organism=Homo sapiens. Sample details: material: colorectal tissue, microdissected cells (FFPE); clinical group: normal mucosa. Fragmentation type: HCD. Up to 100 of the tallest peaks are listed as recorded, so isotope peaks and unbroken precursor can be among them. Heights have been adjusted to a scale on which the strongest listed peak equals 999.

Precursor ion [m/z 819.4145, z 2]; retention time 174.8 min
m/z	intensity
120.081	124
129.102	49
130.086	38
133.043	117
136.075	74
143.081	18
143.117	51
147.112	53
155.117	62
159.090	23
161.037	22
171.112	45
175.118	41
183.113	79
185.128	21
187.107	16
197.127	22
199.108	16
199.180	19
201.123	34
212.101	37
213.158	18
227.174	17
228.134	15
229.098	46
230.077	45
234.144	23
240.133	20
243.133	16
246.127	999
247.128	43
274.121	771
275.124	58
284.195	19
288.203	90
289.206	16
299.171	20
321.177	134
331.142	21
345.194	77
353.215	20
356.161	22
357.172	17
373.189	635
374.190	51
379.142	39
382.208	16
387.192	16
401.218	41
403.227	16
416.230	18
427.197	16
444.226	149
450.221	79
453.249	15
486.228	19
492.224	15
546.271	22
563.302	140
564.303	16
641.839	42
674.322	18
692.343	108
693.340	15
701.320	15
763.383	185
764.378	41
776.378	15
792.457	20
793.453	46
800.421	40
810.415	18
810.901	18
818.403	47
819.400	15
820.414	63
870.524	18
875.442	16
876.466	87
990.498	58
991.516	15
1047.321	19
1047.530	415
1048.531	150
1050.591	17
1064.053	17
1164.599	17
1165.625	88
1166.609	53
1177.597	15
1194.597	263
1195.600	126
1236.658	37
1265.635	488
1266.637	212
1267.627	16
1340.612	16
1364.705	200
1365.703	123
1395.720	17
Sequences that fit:
1. C[Carbamidomethyl]LVAFGNLAELESSK	high, 99%
Formula: C71H116N18O24S
Explained intensity: 78%
Protein: Rap1 GTPase-GDP dissociation stimulator 1 (RAP1GDS1, P52306)
Location: 202-216
Organism: Homo sapiens
Order not shown by the fragments: C1-L2, G6-N7
Fragment matches: 246.13 -> a2 | 274.12 -> b2 | 373.19 -> b3 | 1265.64 -> y12 | 1047.53 -> y10 | 1194.60 -> y11 | 1266.64 -> y12 iso1 | 1364.71 -> y13 | 763.38 -> y7 | 1048.53 -> y10 iso1 | 444.23 -> b4 | 563.30 -> y5 | 321.18 -> y3 | 1195.60 -> y11 iso1 | 120.08 -> imm(F) | 1365.70 -> y13 iso1 | 133.04 -> a1 | 692.34 -> y6 | 876.47 -> y8 | 450.22 -> y4 | 345.19 -> a3 | 275.12 -> b2 iso1 | 147.11 -> y1 | 374.19 -> b3 iso1 | 143.12 -> internal VA-CO | 129.10 -> y1-H2O | 171.11 -> internal VA | 247.13 -> a2 iso1 | 130.09 -> y1-NH3 | 234.14 -> y2 | 546.27 -> y5-NH3 | 185.13 -> internal LA | 299.17 -> internal NLA | 284.20 -> internal LVA | 213.16 -> internal LV | 810.90 -> prec-NH3^2 | 416.23 -> a4 | 875.44 -> b8 | 564.30 -> y5 iso1 | 243.13 -> internal EL | 693.34 -> y6 iso1 | 228.13 -> internal NL